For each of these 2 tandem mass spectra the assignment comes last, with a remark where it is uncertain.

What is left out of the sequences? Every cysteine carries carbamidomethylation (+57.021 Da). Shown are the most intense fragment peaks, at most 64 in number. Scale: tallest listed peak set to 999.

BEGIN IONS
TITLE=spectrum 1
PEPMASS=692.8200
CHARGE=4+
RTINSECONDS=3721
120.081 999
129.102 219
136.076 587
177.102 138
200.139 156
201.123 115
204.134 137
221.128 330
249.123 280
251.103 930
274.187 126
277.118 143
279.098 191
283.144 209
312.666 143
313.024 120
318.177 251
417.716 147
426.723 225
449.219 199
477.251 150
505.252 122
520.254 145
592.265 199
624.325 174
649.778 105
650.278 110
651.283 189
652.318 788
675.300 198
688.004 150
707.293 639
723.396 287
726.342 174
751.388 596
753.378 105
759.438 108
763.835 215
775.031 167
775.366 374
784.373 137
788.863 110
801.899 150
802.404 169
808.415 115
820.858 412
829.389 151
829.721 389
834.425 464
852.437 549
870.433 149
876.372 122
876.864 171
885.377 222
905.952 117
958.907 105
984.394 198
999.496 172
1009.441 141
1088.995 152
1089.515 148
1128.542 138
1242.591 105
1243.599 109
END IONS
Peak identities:
120.081: imm(F)
129.102: y1-18
200.139: AK internal
201.123: VT internal
204.134: y2
221.128: TF-28 internal
249.123: TF internal
277.118: FE internal
318.177: y3
417.716: b8-18^2
426.723: b8^2
449.219: y4
505.252: b5
520.254: y5
592.265: y11^2
624.325: a6
649.778: y12^2
650.278: y12^2 isotope
652.318: b6
707.293: y13^2
723.396: a7
751.388: b7
763.835: y14^2
788.863: y15-64^2
820.858: y15^2
834.425: b8-18
852.437: b8
876.372: y16-18^2
876.864: y16-17^2
885.377: y16^2
958.907: y17^2
984.394: y9
999.496: b9
1009.441: y18^2
1128.542: b10
1242.591: b11
1243.599: b11 isotope
Top candidate: SRGFGFVTFENIDDAKDAM[+15.9949]MAMNGK - 0.85 / SRGFGFVTFENIDDAKDAMM[+15.9949]AMNGK - 0.15
Molecular formula: C118H182N32O39S3
Matched intensity: 63%
Protein: Cold-inducible RNA-binding protein (CIRBP, Q14011)

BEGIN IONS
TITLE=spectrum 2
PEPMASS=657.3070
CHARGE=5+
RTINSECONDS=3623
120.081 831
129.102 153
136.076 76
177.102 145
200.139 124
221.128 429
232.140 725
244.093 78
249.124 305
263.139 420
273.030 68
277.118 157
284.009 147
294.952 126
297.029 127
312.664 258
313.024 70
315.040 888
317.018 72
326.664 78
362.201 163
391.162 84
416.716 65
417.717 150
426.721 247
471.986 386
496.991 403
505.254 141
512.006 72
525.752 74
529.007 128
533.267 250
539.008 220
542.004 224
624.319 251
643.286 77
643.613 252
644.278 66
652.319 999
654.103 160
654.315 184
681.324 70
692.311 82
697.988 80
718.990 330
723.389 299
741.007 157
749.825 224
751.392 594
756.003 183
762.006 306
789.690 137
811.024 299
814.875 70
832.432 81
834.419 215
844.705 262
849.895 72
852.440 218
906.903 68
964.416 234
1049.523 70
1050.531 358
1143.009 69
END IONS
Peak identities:
120.081: imm(F)
200.139: AK internal
221.128: y6^3
232.140: y2
244.093: EN internal
249.124: TF internal
277.118: FE internal
326.664: b6^2
391.162: FEN internal
416.716: y8^2
417.717: b8-18^2
426.721: b8^2
505.254: b5
525.752: y10^2
533.267: y5
643.286: y18^3
652.319: b6
692.311: y13^2
718.990: y20^3
723.389: a7
749.825: y14^2
751.392: b7
762.006: y21^3
811.024: y22^3
832.432: y8
834.419: b8-18
844.705: y23^3
852.440: b8
906.903: y17^2
964.416: y18^2
Top candidate: SRGFGFVTFENIDDAKDAMMAM[+15.9949]NGKSVDGR - 0.75 / SRGFGFVTFENIDDAKDAMM[+15.9949]AMNGKSVDGR - 0.15 / SRGFGFVTFENIDDAKDAM[+15.9949]MAMNGKSVDGR - 0.10
Protein: Cold-inducible RNA-binding protein (CIRBP, Q14011)

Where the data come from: Sample origin: Homo sapiens. Digested with trypsin. Fragmentation used: HCD.